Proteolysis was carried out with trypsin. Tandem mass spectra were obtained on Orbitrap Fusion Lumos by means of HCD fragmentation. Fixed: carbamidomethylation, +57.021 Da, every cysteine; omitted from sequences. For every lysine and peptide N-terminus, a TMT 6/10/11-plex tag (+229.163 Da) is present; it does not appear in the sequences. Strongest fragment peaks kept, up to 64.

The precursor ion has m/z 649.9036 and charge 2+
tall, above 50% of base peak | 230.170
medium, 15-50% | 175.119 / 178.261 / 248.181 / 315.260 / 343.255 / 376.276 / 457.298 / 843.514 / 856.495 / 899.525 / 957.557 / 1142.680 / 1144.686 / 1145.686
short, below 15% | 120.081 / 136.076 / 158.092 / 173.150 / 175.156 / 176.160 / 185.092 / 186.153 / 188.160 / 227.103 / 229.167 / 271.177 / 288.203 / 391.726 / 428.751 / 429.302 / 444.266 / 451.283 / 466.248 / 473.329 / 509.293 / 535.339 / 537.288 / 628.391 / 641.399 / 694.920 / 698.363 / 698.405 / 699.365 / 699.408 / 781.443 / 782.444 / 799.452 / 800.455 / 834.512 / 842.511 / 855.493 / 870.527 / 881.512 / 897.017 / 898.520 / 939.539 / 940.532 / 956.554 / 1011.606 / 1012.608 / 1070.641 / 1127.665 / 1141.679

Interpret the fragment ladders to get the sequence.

With m/z 649.9036 and charge 2+, the precursor has a neutral mass of 1297.793 Da.

y series read C-terminus first; origin at water plus a proton (19.018):
y1 175.119: +156.101 = R
y2 288.203: +113.084 = L/I
y? 842.511: +554.308 = a gap that this step does not resolve
y? 956.554: +114.043 = N
From the final y ion to the whole peptide (MH+): 342.25 = L/I with the terminal +229.16

Here is the b series, read from the N-terminus and starting from a proton (1.007):
b1 343.255: +342.248 = L/I with the terminal +229.16
b2 457.298: +114.043 = N
b? 698.405: +241.107 = a gap that this step does not resolve
b? 799.452: +101.047 = T
b? 898.520: +99.068 = V
b? 1011.606: +113.086 = L/I
Mass difference, last b ion to MH+ minus H2O: 269.18 = a mass that would fit L/I + R

Partial sequence: LN[gap 241.107]TVLLR. Mass does not tell L from I, so L stands for either.

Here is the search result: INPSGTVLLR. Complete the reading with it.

The gap of 241.107 is PSG, calculated 241.106.
Whole peptide: calculated 1297.792 Da, measured 1297.793.

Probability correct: 0.99
Explained peaks: y1-NH3 at 158.092; y1 at 175.119; whole tag at 230.170; y2-NH3 at 271.177; y2 at 288.203; a1 at 315.260; b1 at 343.255; a2 at 429.302; b2 at 457.298; b5 at 698.405; b6-H2O at 781.443; b6 at 799.452; y8 at 842.511; a7 at 870.527; b7 at 898.520; y9 at 956.554; b8 at 1011.606